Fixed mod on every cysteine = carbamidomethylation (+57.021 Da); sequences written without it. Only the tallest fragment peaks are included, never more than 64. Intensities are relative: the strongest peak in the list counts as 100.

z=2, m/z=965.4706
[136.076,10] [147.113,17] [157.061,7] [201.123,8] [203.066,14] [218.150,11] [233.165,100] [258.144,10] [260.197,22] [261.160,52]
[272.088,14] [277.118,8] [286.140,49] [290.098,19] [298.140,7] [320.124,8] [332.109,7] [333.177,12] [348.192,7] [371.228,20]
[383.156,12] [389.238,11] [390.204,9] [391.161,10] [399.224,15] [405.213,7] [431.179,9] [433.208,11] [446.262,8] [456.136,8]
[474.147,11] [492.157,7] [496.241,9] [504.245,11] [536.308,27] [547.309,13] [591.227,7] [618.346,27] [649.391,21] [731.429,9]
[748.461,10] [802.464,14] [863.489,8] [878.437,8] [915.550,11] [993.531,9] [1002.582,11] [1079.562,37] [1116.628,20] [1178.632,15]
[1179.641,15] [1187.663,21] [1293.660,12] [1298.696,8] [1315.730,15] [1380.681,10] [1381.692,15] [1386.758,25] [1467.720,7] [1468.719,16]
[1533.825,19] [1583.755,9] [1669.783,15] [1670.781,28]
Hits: {"FLSDSSDVSEDVLFEIK": "firm"}
Elemental formula: C86H132N18O32; Explained intensity: 55%; Protein match: ATP-binding region ATPase domain protein (Cthe_2901, A3DJH0); Measured neutral mass: 1928.927 Da; Stretches of unproven order: F1-L2, S9-E10
Marked peaks:
y_1: 147.11
y_2: 260.20
y_3: 389.24
y_4: 536.31
y_5: 649.39
y_6: 748.46
y_7: 863.49
y_9: 1079.56
y_10: 1178.63
y_11: 1293.66
y_12: 1380.68
y_13: 1467.72
y_15: 1669.78
b_2: 261.16
b_3: 348.19
y_3-H2O: 371.23
y_6-NH3: 731.43
a_2: 233.17
LS internal: 201.12
SD internal: 203.07
SDS-H2O internal: 272.09
FE internal: 277.12
SDS internal: 290.10
SED internal: 332.11
LFE internal: 390.20
DVSE internal: 431.18
y_10 iso1: 1179.64
y_12 iso1: 1381.69
y_15 iso1: 1670.78

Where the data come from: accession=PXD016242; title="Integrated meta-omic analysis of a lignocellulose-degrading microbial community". Experimental condition: organism: SEM1b microbial consortium (Ruminiclostridium thermocellum, Coprothermobacter proteolyticus, Methanothermobacter thermautotrophicus and others); material: cells from culture; medium: spruce cellulose medium; time: 13 h. Protease used: trypsin. The peptide ions were fragmented by HCD; the mass spectrometer was Q Exactive.